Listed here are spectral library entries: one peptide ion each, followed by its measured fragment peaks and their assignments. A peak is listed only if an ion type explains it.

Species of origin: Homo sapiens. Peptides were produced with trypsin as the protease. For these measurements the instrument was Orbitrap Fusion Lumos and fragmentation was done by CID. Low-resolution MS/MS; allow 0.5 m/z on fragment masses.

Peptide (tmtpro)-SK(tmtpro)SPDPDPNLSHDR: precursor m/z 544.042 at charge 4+
[
411.2 = 83 y(7)-NH3++ or y(7)-H2O++
419.9 = 712 y(7)++
427.2 = 26 y(3)+
456.2 = 94 b(3)++
514.0 = 63 y(4)+
525.8 = 568 y(9)++
562.3 = 850 b(5)++
627.3 = 44 y(5)+
668.2 = 999 b(7)++
741.2 = 21 y(6)+
773.9 = 26 b(9)++
838.3 = 65 y(7)+
839.4 = 18 y(7)+ M+1
]
Confidence: 0.99

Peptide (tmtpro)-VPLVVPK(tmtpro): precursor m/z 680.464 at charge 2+
[
376.2 = 198 a(1)+
404.2 = 858 b(1)+
451.2 = 56 y(1)+
548.3 = 679 y(2)+
549.3 = 55 y(2)+ M+1
614.4 = 80 b(3)+
647.3 = 163 y(3)+
648.3 = 29 y(3)+ M+1
713.4 = 140 b(4)+
746.3 = 63 y(4)+
812.4 = 335 b(5)+
813.4 = 29 b(5)+ M+1
956.7 = 999 y(6)+
]
Confidence: 0.95

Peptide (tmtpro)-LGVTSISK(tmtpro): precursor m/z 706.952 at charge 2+
[
390.3 = 91 a(1)+
418.2 = 357 b(1)+
451.2 = 179 y(1)+
475.2 = 169 b(2)+
538.2 = 471 y(2)+
546.2 = 84 a(3)+
574.4 = 385 b(3)+
651.3 = 82 y(3)+
675.2 = 240 b(4)+
697.9 = 999 precursor-H2O++
738.3 = 277 y(4)+
744.2 = 64 b(5)-H2O+
762.3 = 96 b(5)+
839.5 = 437 y(5)+
857.4 = 181 b(6)-H2O+
875.4 = 148 b(6)+
938.6 = 76 y(6)+
962.3 = 212 b(7)+
995.5 = 529 y(7)+
]
Confidence: 0.99

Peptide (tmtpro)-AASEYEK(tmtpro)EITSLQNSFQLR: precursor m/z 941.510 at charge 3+
[
376.3 = 159 b(1)+
694.3 = 249 b(7)++
759.1 = 778 b(8)++
815.6 = 999 b(9)++
857.0 = 314 b(10)-H2O++
866.1 = 549 b(10)++
892.4 = 299 y(7)+
909.6 = 158 b(11)++
934.6 = 162 y(13)++
1030.2 = 211 b(13)++
1080.8 = 423 y(15)++
1092.5 = 263 y(9)+
1093.5 = 196 y(9)+ M+1
1193.6 = 617 y(10)+
1194.7 = 448 y(10)+ M+1
1224.4 = 413 y(18)++
1268.4 = 229 b(17)++
1306.6 = 219 y(11)+
1307.8 = 222 y(11)+ M+1
1324.6 = 358 b(18)++
]
Confidence: 0.99

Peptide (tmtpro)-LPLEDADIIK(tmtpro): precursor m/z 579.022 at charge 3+
[
418.3 = 189 b(1)+
436.8 = 82 b(5)++
451.2 = 673 y(1)+
452.2 = 79 y(1)+ M+1
472.4 = 115 b(6)++
497.2 = 58 b(2)-H2O+
529.7 = 200 b(7)++
564.4 = 786 y(2)+
586.4 = 288 b(8)++
642.9 = 999 b(9)++
757.4 = 56 b(4)+
1058.4 = 177 b(7)+
]
Confidence: 0.99

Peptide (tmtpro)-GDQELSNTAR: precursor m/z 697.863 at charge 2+
[
477.2 = 858 b(2)+
548.2 = 99 y(5)+
605.1 = 81 b(3)+
661.2 = 420 y(6)+
662.1 = 53 y(6)+ M+1
689.1 = 740 precursor-H2O++
734.3 = 415 b(4)+
790.3 = 53 y(7)+
847.3 = 213 b(5)+
900.3 = 57 y(8)-H2O+
901.3 = 86 y(8)-NH3+
918.4 = 999 y(8)+
934.5 = 109 b(6)+
1033.4 = 52 y(9)+
1048.5 = 122 b(7)+
1149.5 = 55 b(8)+
1202.5 = 60 b(9)-H2O+
1220.5 = 179 b(9)+
1221.5 = 140 b(9)+ M+1
]
Confidence: 0.99